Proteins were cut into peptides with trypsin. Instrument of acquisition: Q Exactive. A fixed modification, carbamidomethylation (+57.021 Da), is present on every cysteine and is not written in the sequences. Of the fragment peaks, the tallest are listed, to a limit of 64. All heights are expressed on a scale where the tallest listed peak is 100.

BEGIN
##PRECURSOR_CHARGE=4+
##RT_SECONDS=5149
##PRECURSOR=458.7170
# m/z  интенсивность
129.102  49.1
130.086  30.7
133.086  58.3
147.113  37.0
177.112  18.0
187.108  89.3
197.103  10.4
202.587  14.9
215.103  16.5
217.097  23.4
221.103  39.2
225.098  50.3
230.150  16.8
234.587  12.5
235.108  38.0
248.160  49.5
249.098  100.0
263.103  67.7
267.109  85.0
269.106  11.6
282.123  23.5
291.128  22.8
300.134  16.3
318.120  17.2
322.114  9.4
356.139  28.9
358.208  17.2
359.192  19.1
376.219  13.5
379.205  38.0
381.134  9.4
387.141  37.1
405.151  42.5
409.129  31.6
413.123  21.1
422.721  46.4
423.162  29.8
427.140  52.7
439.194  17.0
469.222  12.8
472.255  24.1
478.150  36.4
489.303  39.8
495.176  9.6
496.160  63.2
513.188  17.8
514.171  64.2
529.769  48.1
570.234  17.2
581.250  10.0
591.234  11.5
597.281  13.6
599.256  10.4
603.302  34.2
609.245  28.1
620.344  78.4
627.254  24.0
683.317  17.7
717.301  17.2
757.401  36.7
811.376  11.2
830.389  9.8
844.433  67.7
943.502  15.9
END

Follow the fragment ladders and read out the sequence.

Neutral mass 1830.839 Da (precursor m/z 458.7170, 4+).

y series, read from the C-terminus, starting from water plus a proton (19.018):
y1 147.113: +128.095 = K
y2 248.160: +101.047 = T
y3 376.219: +128.059 = Q
y4 489.303: +113.084 = L/I
y5 620.344: +131.041 = M
y6 757.401: +137.057 = H
y7 844.433: +87.032 = S
y8 943.502: +99.069 = V
Last y ion to whole peptide (MH+): 888.34 = a stretch of undetermined residues

Series: b; read from: N-terminus; start: a proton (1.007):
b2 267.109: +266.102 = possibly E + H
b3 427.140: +160.031 = C(+57.02)
b4 514.171: +87.031 = S
b5 627.254: +113.083 = L/I

Between the cleavages of b 627.254 and y 943.502, by the precursor mass: 262.10 = possibly D + F, or M + M

That gives (266.102 Da)CSL(262.10 Da)VSHMLQTK; these steps do not settle the rest. Read L as L or I.

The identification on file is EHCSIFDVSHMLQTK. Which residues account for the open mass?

266.102 Da is EH, whose residues add up to 266.102.
262.10 Da is FD, whose residues add up to 262.095.
Total: 1830.839 Da calculated, 1830.839 Da from the precursor.

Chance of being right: 99%
Peak annotations: 129.102 is y1-H2O+, 130.086 is y1-NH3+, 147.113 is y1+, 187.108 is VS internal, 197.103 is SH-CO internal, 215.103 is DV internal, 225.098 is SH internal, 230.150 is y2-H2O+, 235.108 is FD-CO internal, 248.160 is y2+, 249.098 is b2-H2O+, 263.103 is FD internal, 267.109 is b2+, 269.106 is HM internal, 356.139 is SHM internal, 358.208 is y3-H2O+, 359.192 is y3-NH3+, 376.219 is y3+, 379.205 is y6++, 409.129 is b3-H2O+, 422.721 is y7++, 427.140 is b3+, 439.194 is DVSH internal, 469.222 is SHML internal, 472.255 is y8++, 489.303 is y4+, 496.160 is b4-H2O+, 514.171 is b4+, 529.769 is y9++, 599.256 is a5+, 603.302 is y10++, 609.245 is b5-H2O+, 620.344 is y5+, 627.254 is b5+, 757.401 is y6+, 844.433 is y7+, 943.502 is y8+